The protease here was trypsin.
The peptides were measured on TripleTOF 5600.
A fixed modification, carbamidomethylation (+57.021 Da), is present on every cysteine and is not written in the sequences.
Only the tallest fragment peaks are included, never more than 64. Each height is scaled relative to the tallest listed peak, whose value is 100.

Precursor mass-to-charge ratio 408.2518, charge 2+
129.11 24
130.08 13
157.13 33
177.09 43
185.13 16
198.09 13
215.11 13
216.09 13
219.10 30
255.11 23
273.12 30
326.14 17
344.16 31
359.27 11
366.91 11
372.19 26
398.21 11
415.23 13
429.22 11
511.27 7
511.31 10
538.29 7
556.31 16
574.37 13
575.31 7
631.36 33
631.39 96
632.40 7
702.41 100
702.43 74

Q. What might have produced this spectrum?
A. IAGSQVLK (prob. 0.99)

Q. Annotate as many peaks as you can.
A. y3 at 359.27, y5 at 574.37, y6 at 631.39, y7 at 702.41, b2 at 185.13, b6 at 556.31, b6-H2O at 538.29, a2 at 157.13, int AGSQ at 344.16, int GSQV at 372.19